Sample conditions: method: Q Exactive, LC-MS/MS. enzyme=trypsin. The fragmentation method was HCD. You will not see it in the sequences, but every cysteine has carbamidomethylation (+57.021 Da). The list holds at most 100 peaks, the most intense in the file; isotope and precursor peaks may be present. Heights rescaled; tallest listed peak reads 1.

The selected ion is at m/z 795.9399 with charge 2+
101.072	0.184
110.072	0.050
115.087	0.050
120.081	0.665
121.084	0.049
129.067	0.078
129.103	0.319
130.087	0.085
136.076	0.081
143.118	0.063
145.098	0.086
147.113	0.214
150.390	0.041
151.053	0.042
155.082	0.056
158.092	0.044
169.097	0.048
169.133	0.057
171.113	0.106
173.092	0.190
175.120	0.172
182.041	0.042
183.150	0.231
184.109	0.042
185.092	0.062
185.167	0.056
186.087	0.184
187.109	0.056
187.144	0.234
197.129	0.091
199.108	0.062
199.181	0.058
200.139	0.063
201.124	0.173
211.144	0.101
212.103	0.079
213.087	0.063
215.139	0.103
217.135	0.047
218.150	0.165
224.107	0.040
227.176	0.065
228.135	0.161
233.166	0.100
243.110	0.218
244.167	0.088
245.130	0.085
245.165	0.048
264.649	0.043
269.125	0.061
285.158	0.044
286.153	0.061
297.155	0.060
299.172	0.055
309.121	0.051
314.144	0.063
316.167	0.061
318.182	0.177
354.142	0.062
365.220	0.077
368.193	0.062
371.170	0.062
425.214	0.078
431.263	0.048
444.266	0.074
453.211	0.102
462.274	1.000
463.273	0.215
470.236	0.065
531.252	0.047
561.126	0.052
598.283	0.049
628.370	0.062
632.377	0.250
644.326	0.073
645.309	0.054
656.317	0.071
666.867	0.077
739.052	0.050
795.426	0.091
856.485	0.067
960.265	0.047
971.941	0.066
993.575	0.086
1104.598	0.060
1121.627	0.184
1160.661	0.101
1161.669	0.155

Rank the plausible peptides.
GANAGVQTFLGIPFAK (confident, 99%)

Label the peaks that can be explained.
m/z 462.274: y4
m/z 120.081: immonium F
m/z 129.103: y1-H2O
m/z 632.377: y6
m/z 183.150: IP-CO internal
m/z 243.110: b3
m/z 463.273: y4 M+1
m/z 147.113: y1
m/z 186.087: AN internal
m/z 101.072: a2
m/z 1121.627: y10
m/z 318.182: FLG internal
m/z 201.124: y2-NH3
m/z 218.150: y2
m/z 228.135: VQ internal
m/z 171.113: LG internal
m/z 453.211: b6-NH3
m/z 211.144: IP internal
m/z 993.575: y9
m/z 130.087: y1-NH3
m/z 245.130: PF internal
m/z 129.067: b2
m/z 365.220: y3
m/z 470.236: b6
m/z 314.144: b4
m/z 200.139: y2-H2O
m/z 143.118: LG-CO internal
m/z 354.142: b5-NH3
m/z 371.170: b5
m/z 286.153: a4
m/z 316.167: PFA internal
m/z 1104.598: y10-NH3
m/z 121.084: immonium F M+1
m/z 431.263: FLGI internal
m/z 217.135: PF-CO internal
m/z 158.092: AN-CO internal
m/z 285.158: GVQ internal

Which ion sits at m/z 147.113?
Peak m/z 147.113 -> y1: the last residue (K), charge 1+.